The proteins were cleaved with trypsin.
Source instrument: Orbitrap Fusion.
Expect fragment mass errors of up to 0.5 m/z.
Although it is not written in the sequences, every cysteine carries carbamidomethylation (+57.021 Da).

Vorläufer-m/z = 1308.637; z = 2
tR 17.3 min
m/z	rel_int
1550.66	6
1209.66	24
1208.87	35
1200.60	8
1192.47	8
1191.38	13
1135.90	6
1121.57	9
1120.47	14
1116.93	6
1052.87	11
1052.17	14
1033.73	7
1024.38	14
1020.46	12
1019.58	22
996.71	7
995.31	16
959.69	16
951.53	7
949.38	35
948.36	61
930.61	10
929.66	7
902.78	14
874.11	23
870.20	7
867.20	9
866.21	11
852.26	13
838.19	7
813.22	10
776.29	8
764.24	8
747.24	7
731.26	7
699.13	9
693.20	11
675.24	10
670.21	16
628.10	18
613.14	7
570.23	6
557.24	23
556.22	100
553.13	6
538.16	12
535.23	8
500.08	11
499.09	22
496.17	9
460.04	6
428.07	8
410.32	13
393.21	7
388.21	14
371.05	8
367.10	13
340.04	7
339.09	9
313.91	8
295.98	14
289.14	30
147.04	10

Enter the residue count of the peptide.
31 residues long.

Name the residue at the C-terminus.
Residue: lysine (K).

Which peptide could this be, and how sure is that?
* (+42.01)-SAPSEGGAGGGPVGGGSTATAPSAHPAVAAK - confident, 99%

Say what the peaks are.
147.04 = y1+ | 289.14 = y3+ | 367.10 = b4-H2O+ | 371.05 = y4-NH3+ | 388.21 = y4+ | 496.17 = b5-H2O+ | 538.16 = y6-H2O+ | 553.13 = b6-H2O+ | 556.22 = y6+ | 557.24 = y6+ 13C | 628.10 = b7+ | 675.24 = y7-H2O+ | 693.20 = y7+ | 699.13 = b8+ | 764.24 = y8+ | 813.22 = b10+ | 852.26 = b11-H2O+ | 870.20 = b11+ | 874.11 = y20++ | 948.36 = y10+ | 949.38 = y10+ 13C | 959.69 = y23++ | 1019.58 = y11+ | 1020.46 = y11+ 13C | 1052.17 = y26++ | 1116.93 = y27++ | 1120.47 = y12+ | 1121.57 = y12+ 13C | 1191.38 = y13+ | 1192.47 = y13+ 13C | 1208.87 = y29++ | 1550.66 = y18+